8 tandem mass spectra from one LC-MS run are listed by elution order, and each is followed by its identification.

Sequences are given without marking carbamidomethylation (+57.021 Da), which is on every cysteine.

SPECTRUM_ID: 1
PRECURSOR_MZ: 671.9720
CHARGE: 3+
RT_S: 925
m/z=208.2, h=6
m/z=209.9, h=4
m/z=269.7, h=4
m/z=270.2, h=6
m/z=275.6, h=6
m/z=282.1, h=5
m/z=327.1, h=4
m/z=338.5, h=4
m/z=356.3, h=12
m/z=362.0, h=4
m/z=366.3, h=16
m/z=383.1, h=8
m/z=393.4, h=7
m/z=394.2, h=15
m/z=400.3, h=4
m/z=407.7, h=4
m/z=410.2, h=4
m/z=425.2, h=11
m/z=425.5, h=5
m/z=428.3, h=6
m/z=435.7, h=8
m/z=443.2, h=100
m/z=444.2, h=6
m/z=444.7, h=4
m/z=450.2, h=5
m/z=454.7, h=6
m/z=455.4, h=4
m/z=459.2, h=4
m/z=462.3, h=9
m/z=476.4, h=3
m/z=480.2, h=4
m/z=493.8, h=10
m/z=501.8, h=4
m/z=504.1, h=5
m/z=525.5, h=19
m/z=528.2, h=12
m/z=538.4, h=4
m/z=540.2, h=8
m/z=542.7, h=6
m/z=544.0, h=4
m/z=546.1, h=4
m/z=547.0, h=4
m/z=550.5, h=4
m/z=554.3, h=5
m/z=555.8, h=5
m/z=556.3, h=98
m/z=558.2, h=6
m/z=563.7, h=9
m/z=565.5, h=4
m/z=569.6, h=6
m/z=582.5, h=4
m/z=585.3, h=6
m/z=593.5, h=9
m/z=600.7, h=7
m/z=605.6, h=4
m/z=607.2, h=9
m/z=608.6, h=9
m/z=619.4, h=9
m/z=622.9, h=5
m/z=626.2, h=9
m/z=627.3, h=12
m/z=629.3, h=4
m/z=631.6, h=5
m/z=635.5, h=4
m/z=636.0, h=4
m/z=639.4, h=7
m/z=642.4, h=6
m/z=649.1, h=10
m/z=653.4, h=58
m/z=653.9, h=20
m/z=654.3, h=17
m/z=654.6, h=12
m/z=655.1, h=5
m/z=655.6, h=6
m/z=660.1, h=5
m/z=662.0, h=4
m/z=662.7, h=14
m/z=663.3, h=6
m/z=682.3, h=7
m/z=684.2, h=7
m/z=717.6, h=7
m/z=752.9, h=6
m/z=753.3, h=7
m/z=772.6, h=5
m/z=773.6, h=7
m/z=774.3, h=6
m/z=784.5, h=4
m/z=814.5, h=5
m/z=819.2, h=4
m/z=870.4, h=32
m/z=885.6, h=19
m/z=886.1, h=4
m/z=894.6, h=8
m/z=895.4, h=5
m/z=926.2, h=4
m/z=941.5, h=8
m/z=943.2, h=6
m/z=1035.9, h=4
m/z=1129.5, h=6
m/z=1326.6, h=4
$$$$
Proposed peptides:
1. PEETTQQATSAPSSHGSNGK (good)
Fragment annotation: y5 at 462.3 | y8 at 773.6 | y9 at 870.4 | y10 at 941.5 | y12 at 1129.5 | y12++ at 565.5 | y18++ at 894.6 | b3 at 356.3 | b5 at 558.2 | b7 at 814.5 | b8++ at 443.2 | b9++ at 493.8 | y12-H2O++ at 556.3 | b5-H2O at 540.2 | b10-H2O++ at 528.2 | b8 or y18-H2O++ at 885.6

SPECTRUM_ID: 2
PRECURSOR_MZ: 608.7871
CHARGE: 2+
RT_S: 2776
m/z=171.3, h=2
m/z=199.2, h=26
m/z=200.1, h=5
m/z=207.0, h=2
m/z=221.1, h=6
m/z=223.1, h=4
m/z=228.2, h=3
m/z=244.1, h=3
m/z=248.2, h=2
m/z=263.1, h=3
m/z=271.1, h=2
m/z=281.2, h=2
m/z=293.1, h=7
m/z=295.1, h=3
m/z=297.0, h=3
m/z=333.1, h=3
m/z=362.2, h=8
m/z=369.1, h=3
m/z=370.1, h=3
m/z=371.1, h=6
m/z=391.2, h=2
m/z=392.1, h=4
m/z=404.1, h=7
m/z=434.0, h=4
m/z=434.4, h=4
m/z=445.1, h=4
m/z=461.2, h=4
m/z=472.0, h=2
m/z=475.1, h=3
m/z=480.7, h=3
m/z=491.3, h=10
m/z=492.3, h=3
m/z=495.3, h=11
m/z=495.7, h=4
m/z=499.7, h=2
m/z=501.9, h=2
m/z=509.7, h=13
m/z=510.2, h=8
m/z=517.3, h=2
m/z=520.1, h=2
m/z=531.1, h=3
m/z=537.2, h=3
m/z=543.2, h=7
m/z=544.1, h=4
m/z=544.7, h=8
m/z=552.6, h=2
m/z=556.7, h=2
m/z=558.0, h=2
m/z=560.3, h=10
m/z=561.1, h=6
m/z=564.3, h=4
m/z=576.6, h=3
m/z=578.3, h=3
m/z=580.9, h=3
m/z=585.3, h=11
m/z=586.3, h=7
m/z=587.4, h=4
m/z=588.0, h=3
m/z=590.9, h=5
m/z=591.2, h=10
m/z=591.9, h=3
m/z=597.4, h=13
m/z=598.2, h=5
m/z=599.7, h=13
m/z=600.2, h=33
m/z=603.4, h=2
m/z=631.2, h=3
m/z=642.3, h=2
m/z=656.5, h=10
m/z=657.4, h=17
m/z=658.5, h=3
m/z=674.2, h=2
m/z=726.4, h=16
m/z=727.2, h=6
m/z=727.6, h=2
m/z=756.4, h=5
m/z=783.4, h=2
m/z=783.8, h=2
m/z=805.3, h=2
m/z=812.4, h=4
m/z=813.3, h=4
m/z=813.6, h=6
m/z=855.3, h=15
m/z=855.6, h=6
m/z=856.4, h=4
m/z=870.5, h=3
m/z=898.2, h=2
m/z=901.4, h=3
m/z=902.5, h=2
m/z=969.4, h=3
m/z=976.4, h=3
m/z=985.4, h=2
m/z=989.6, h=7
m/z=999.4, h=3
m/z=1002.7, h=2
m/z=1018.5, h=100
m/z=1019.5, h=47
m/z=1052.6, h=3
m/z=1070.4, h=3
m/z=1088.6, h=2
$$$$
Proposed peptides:
1. VVYEEYDATK (firm)
Fragment annotation: y2 at 248.2 | y5 at 597.4 | y6 at 726.4 | y7 at 855.3 | y8 at 1018.5 | y8++ at 509.7 | b2 at 199.2 | b3 at 362.2 | b4 at 491.3 | b6 at 783.4 | b8 at 969.4 | b9 at 1070.4 | precursor-H2O++ at 600.2 | b4 isotope at 492.3 | y5 isotope at 598.2 | y6 isotope at 727.2 | y8 isotope at 1019.5

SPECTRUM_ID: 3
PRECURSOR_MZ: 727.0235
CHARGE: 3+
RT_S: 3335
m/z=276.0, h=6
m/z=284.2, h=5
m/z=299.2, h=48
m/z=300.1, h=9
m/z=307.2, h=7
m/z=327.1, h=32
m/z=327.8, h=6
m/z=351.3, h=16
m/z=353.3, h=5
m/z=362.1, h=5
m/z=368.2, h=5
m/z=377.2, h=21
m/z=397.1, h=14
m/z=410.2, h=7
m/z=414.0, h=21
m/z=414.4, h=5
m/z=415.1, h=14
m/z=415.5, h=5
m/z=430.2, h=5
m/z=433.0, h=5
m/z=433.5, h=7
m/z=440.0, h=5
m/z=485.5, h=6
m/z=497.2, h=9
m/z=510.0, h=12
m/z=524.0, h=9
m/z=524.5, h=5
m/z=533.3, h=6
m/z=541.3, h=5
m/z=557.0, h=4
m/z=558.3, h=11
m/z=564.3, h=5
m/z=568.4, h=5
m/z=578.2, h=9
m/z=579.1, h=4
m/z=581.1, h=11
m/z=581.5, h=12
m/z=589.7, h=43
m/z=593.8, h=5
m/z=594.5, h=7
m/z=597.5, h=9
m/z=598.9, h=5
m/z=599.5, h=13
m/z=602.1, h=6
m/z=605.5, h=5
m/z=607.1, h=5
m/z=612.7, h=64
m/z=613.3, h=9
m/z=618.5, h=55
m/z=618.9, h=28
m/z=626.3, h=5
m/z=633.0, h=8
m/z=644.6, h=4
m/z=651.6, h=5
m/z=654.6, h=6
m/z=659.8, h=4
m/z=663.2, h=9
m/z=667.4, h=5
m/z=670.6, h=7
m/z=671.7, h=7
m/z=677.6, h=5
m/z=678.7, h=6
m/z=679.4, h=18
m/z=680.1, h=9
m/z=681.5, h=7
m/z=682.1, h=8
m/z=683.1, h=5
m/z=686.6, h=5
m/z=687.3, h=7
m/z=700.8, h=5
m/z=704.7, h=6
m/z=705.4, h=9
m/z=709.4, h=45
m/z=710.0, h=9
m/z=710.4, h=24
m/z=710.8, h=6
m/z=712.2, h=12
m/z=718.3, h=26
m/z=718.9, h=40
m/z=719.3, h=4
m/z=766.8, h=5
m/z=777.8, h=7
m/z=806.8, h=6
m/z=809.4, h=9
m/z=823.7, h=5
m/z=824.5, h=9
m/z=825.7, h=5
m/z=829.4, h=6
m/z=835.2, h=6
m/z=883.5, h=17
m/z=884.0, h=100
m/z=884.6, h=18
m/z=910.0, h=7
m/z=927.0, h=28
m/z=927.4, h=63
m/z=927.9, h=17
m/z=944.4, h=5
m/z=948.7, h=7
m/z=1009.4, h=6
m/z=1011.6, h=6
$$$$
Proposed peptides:
1. YYSPGGPTGLAPHGAAGQPPQR (firm)
Fragment annotation: y4 at 497.2 | y8 at 824.5 | y10++ at 510.0 | y11++ at 558.3 | y19++ at 883.5 | y19+++ at 589.7 | y20++ at 927.4 | y20+++ at 618.5 | b2 at 327.1 | b3 at 414.0 | b5 at 568.4 | b12++ at 581.5 | b11-H2O++ at 524.0 | a2 at 299.2

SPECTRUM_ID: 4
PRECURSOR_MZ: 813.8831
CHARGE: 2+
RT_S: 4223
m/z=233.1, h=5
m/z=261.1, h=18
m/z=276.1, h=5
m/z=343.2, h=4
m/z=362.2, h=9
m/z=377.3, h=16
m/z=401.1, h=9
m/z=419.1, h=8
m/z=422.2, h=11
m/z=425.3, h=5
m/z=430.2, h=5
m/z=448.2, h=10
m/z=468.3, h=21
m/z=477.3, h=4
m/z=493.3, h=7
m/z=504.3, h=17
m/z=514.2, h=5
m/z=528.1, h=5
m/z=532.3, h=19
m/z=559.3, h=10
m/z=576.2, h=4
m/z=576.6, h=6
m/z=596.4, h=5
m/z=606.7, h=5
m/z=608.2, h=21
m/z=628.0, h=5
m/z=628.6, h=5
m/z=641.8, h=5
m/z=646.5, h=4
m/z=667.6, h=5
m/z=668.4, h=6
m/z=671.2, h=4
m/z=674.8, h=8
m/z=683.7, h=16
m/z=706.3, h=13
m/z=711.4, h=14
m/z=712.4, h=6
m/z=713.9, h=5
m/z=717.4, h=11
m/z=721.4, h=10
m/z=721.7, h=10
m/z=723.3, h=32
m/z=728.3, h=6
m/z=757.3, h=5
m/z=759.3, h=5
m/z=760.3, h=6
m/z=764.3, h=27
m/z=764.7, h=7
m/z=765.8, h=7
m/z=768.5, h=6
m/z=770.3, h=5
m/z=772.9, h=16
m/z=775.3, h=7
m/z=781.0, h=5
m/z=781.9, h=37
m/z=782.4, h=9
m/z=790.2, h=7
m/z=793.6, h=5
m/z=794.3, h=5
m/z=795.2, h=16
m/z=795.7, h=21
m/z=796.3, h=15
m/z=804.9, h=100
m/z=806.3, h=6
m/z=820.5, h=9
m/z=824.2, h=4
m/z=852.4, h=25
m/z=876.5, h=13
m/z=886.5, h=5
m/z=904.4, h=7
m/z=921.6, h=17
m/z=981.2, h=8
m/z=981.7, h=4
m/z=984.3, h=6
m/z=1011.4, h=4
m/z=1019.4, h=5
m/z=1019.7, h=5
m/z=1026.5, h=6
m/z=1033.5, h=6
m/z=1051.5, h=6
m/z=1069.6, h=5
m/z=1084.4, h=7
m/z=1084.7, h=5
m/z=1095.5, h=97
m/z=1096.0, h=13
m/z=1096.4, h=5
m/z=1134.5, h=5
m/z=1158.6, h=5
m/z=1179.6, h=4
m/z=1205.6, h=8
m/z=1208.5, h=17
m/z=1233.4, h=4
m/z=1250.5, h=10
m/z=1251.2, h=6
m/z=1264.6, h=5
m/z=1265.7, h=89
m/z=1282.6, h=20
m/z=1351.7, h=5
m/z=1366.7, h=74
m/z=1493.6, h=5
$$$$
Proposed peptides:
1. M(+15.99)LTGINEEFQATEK (firm)
Fragment annotation: y2 at 276.1 | y3 at 377.3 | y4 at 448.2 | y5 at 576.2 | y6 at 723.3 | y7 at 852.4 | y9 at 1095.5 | y10 at 1208.5 | y11 at 1265.7 | y12 at 1366.7 | y12++ at 683.7 | b2 at 261.1 | b3 at 362.2 | b4 at 419.1 | b5 at 532.3 | b7 at 775.3 | b8 at 904.4 | b9 at 1051.5 | b10 at 1179.6 | b11 at 1250.5 | b12 at 1351.7 | y4-H2O at 430.2 | y5-NH3 at 559.3 | y6-NH3 at 706.3 | b4-H2O at 401.1 | b5-H2O at 514.2 | b7-H2O at 757.3 | b9-H2O at 1033.5 | a2 at 233.1 | a5 at 504.3 | precursor-H2O++ at 804.9

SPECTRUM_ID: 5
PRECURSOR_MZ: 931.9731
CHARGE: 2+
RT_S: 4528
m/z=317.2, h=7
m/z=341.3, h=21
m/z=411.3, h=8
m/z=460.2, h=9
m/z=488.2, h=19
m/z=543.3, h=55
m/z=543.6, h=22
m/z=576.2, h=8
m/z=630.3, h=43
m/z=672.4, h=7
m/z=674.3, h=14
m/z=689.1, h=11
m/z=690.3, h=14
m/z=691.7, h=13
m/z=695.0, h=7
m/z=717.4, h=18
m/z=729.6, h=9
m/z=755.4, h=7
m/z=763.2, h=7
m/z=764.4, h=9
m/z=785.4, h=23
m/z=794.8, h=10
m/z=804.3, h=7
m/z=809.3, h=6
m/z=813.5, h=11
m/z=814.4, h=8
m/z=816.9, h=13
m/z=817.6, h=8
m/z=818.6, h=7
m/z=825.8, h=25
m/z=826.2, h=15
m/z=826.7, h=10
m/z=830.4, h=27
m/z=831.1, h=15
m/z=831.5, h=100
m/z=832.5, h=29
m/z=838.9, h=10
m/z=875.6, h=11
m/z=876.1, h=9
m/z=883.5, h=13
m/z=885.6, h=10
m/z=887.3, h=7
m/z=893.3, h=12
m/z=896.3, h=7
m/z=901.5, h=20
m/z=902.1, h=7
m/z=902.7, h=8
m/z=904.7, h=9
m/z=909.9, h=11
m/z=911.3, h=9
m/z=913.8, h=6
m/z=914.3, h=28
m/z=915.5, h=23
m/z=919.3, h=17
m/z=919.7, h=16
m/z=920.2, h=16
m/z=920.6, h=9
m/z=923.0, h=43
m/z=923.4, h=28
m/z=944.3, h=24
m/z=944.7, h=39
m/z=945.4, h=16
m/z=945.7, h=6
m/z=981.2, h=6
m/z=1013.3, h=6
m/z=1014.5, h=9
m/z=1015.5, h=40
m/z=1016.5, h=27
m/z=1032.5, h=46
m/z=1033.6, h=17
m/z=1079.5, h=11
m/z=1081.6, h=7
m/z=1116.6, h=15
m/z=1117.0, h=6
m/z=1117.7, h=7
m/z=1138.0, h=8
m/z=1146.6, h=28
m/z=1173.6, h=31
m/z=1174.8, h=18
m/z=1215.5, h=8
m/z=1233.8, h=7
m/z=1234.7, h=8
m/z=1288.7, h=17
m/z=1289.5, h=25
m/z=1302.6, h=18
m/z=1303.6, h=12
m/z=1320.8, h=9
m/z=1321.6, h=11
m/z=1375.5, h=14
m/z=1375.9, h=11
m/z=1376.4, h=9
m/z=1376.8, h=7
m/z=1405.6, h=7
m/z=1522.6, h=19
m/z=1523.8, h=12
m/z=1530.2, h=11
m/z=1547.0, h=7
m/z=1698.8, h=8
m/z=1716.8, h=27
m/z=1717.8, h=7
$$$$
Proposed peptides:
1. LVQFSDGTAINSSPEAVK (firm)
Fragment annotation: y3 at 317.2 | y5 at 543.3 | y6 at 630.3 | y7 at 717.4 | y8 at 831.5 | y9 at 944.7 | y10 at 1015.5 | y11 at 1116.6 | y12 at 1173.6 | y13 at 1288.7 | y14 at 1375.5 | y15 at 1522.6 | y16++ at 825.8 | y17++ at 875.6 | b3 at 341.3 | b4 at 488.2 | b6 at 690.3 | b9 at 919.3 | b10 at 1032.5 | b11 at 1146.6 | b12 at 1233.8 | b13 at 1320.8 | b17 at 1716.8 | y8-H2O at 813.5 | b6-H2O at 672.4 | b8-H2O at 830.4 | b9-H2O at 901.5 | b10-H2O at 1014.5 | b12-H2O at 1215.5 | b13-H2O at 1302.6 | b17-H2O at 1698.8 | a4 at 460.2 | precursor-H2O++ at 923.0 | y8 isotope at 832.5 | y10 isotope at 1016.5 | b10 isotope at 1033.6 | y15 isotope at 1523.8 | b17 isotope at 1717.8

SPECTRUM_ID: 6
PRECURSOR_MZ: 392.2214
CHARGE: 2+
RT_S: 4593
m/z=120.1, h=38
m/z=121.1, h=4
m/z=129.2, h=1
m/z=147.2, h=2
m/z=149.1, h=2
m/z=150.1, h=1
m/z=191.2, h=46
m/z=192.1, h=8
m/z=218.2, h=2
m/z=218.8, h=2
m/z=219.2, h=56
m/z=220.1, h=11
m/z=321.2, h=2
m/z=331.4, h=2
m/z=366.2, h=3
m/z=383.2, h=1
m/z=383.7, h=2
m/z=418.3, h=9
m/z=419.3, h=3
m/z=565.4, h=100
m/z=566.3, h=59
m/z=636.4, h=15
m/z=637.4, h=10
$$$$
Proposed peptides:
1. FAFSLAK (firm)
Fragment annotation: y1 at 147.2 | y2 at 218.2 | y3 at 331.4 | y4 at 418.3 | y5 at 565.4 | y6 at 636.4 | b2 at 219.2 | b3 at 366.2 | b6 at 637.4 | y1-H2O at 129.2 | a2 at 191.2 | y4 isotope at 419.3

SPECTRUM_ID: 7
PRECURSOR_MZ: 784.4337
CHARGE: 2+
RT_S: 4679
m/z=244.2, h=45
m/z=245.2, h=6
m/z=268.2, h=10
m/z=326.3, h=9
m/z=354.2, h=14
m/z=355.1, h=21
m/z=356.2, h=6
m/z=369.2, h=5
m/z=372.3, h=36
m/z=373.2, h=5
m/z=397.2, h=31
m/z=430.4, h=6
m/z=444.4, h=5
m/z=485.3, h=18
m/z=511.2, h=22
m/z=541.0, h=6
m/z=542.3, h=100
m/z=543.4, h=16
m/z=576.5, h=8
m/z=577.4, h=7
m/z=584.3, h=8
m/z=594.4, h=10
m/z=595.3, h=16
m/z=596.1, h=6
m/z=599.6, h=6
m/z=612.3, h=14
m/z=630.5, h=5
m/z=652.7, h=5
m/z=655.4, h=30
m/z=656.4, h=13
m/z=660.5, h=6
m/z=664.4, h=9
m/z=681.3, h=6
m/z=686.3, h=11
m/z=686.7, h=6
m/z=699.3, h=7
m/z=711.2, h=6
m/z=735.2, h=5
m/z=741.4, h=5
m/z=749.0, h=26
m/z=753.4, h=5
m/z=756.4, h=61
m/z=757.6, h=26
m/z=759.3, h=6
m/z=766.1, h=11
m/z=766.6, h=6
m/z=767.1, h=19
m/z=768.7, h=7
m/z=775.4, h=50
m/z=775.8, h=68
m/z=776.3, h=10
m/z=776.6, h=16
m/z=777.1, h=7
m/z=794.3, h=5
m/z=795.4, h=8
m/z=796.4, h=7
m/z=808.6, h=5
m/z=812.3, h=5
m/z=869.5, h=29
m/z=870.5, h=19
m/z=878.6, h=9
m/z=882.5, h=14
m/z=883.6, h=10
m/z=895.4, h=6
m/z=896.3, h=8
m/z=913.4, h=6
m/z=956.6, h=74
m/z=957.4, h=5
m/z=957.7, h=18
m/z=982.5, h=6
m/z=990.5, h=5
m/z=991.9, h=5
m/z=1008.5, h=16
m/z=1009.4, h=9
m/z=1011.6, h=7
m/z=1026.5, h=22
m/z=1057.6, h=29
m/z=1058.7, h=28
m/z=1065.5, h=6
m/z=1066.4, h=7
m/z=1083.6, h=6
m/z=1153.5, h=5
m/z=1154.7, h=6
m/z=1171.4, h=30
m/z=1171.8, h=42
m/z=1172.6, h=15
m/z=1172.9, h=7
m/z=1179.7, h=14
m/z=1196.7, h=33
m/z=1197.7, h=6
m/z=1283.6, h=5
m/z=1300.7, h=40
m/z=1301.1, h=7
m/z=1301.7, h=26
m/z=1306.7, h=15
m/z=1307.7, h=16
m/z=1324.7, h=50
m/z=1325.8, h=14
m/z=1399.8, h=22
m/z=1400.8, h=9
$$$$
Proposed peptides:
1. APVENTSLTLGLQPK (firm)
Fragment annotation: y2 at 244.2 | y3 at 372.3 | y4 at 485.3 | y5 at 542.3 | y6 at 655.4 | y7 at 756.4 | y8 at 869.5 | y9 at 956.6 | y10 at 1057.6 | y11 at 1171.8 | y12 at 1300.7 | y13 at 1399.8 | y14++ at 749.0 | b3 at 268.2 | b4 at 397.2 | b5 at 511.2 | b6 at 612.3 | b7 at 699.3 | b8 at 812.3 | b9 at 913.4 | b10 at 1026.5 | b11 at 1083.6 | b12 at 1196.7 | b13 at 1324.7 | y3-H2O at 354.2 | y3-NH3 at 355.1 | y11-NH3 at 1154.7 | y12-NH3 at 1283.6 | b6-H2O at 594.4 | b6-NH3 at 595.3 | b7-H2O at 681.3 | b8-H2O at 794.3 | b8-NH3 at 795.4 | b9-H2O at 895.4 | b10-H2O at 1008.5 | b11-H2O at 1065.5 | b12-NH3 at 1179.7 | b13-H2O at 1306.7 | b13-NH3 at 1307.7 | a4 at 369.2 | a6 at 584.3 | precursor-H2O++ at 775.8 | y3-NH3 isotope at 356.2 | y3 isotope at 373.2 | y5 isotope at 543.4 | b6-NH3 isotope at 596.1 | y6 isotope at 656.4 | y7 isotope at 757.6 | y8 isotope at 870.5 | b10-H2O isotope at 1009.4 | y11 isotope at 1172.6 | b12 isotope at 1197.7 | b13 isotope at 1325.8 | y13 isotope at 1400.8

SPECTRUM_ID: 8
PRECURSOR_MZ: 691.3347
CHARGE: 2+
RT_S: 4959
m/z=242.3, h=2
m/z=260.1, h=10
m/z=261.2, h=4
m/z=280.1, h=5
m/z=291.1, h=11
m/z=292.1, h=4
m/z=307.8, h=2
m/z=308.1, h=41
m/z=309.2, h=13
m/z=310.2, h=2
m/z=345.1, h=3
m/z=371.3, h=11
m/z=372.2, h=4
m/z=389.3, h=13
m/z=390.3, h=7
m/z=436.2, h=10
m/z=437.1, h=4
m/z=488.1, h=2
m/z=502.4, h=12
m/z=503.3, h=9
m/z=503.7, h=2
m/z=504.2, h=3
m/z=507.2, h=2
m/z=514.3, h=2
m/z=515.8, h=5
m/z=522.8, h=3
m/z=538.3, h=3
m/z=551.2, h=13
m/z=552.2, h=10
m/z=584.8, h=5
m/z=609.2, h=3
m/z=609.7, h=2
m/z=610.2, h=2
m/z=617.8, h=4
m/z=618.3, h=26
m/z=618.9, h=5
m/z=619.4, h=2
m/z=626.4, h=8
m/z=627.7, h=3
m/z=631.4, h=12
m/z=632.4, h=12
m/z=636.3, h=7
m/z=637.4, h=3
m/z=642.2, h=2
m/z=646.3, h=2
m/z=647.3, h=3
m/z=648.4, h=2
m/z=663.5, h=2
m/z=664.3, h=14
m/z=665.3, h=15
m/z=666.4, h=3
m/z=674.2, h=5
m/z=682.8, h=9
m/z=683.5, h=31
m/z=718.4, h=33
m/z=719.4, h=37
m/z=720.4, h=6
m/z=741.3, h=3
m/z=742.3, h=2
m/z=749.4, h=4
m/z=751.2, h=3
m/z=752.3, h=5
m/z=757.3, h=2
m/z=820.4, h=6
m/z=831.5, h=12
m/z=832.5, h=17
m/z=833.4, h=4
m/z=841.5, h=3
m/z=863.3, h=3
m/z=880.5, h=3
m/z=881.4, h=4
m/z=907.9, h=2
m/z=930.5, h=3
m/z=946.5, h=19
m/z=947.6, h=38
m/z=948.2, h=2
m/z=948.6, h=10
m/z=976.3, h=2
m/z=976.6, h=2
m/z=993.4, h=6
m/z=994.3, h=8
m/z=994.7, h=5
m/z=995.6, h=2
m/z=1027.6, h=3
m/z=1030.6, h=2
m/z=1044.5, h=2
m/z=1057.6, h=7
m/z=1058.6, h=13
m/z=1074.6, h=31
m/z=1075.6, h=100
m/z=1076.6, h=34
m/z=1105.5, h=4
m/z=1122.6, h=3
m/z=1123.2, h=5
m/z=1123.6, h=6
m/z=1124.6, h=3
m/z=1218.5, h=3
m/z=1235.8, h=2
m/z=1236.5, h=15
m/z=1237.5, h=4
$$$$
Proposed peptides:
1. FCQDLSEIEIK (firm)
Fragment annotation: y2 at 260.1 | y3 at 389.3 | y4 at 502.4 | y5 at 631.4 | y6 at 718.4 | y7 at 831.5 | y8 at 946.5 | y9 at 1074.6 | y10++ at 618.3 | b2 at 308.1 | b3 at 436.2 | b4 at 551.2 | b5 at 664.3 | b7 at 880.5 | b8 at 993.4 | b9 at 1122.6 | y2-H2O at 242.3 | y3-H2O at 371.3 | y9-NH3 at 1057.6 | b2-NH3 at 291.1 | b5-H2O at 646.3 | b5-NH3 at 647.3 | b7-NH3 at 863.3 | b9-NH3 at 1105.5 | b10-NH3 at 1218.5 | a2 at 280.1 | a5 at 636.3

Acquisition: The sample was sourced from Prymnesium parvum. Recorded for this sample: strain: 12B1; material: lyophilized cell pellet; extract: tryptic peptides (urea/SDS lysate). The proteins underwent trypsin digestion. Mass spectrometer: Orbitrap Fusion. Fragmentation method: CID. The fragment scans are low resolution (about ±0.5 m/z).